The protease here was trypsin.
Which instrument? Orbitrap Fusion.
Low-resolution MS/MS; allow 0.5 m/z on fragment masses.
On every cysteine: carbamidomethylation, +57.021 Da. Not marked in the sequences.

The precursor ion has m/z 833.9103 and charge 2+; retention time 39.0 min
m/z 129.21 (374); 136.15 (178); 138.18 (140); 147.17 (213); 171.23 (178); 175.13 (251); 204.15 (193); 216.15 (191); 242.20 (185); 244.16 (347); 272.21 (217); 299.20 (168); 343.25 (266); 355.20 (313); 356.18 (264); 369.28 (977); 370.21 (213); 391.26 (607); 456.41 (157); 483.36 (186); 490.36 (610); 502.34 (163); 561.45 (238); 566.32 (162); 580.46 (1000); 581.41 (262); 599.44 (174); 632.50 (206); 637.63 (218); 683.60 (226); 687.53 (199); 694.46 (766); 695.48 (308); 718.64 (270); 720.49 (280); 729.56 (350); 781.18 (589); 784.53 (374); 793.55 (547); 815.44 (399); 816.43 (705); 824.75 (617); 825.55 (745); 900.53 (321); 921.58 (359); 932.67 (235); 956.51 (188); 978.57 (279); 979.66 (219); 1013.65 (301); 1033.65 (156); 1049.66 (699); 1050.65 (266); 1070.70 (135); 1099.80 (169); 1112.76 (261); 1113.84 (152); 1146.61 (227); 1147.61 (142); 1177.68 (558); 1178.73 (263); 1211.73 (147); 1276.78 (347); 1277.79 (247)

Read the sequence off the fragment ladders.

The precursor appears at m/z 833.9103 with charge 2+; its neutral mass is 1665.806 Da.

y ions in order from the C-terminus, measured from water plus a proton (19.018):
y1 175.13: +156.11 = R
y2 272.21: +97.08 = P
y3 369.28: +97.07 = P
y4 483.36: +114.08 = N
y5 580.46: +97.10 = P
y6 694.46: +114.00 = N
y7 793.55: +99.09 = V
y8 921.58: +128.03 = K/Q
y9 1049.66: +128.08 = K/Q
y10 1177.68: +128.02 = K/Q
y11 1276.78: +99.10 = V
Last y -> MH+ (whole peptide): 390.03 = a stretch that the mass alone does not identify

b series, read from the N-terminus, starting from a proton (1.007):
b2 244.16: +243.15 = a gap that could be D + K/Q, or E + N, or G + W, or R + S
b3 391.26: +147.10 = maybe F, or M(+15.99)
b4 490.36: +99.10 = V

Sequence with mass gaps: [243.15][147.10]V(K/Q)(K/Q)(K/Q)VNPNPPR.

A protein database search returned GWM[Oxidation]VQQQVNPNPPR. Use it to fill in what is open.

243.15: GW, 243.101 by calculation
147.10: M[Oxidation], 147.035 by calculation
Calculated mass 1665.805 Da; observed 1665.806 Da.

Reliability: confident, 99%
Peak annotations:
ion	m/z
y5	580.46
y3	369.28
y6	694.46
y9	1049.66
p-H2O++	824.75
b4	490.36
b3	391.26
y10	1177.68
y7	793.55
y8	921.58
y11	1276.78
b2	244.16
y6 iso1	695.48
y9 iso1	1050.65
y10 iso1	1178.73
y5 iso1	581.41
y1	175.13
y11 iso1	1277.79
y2	272.21
y3 iso1	370.21
a2	216.15
b8-NH3	956.51
y4	483.36